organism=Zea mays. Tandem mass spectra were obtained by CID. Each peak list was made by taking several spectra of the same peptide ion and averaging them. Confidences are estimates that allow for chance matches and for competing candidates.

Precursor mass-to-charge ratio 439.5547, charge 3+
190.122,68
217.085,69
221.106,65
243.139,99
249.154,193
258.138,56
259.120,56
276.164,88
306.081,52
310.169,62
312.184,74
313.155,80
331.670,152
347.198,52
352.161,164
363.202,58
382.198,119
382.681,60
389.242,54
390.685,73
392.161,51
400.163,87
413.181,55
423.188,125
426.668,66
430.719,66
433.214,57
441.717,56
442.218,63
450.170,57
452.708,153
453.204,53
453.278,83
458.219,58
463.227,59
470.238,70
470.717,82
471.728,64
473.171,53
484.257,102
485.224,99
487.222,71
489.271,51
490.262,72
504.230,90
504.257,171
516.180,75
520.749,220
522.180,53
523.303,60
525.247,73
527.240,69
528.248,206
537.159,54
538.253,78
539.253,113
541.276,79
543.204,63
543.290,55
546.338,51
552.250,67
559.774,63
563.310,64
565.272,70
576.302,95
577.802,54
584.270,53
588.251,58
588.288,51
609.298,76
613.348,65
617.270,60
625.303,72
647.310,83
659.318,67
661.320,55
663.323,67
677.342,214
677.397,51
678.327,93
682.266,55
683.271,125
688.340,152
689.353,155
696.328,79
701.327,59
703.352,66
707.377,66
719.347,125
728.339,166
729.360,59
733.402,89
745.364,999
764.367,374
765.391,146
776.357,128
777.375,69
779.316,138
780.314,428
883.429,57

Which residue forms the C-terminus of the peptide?
The residue is arginine (R).

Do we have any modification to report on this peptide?
Negative.

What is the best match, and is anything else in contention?
* YLTGHGFGHATR, 99%

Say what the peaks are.
249.154 = a2; 276.164 = y2; 347.198 = y3; 433.214 = y8-NH3(2+); 441.717 = y8(2+); 442.218 = y8(2+) 13C; 470.238 = y9(2+); 484.257 = y4; 520.749 = y10(2+); 541.276 = y5; 688.340 = y6; 728.339 = y7-NH3; 745.364 = y7; 776.357 = b7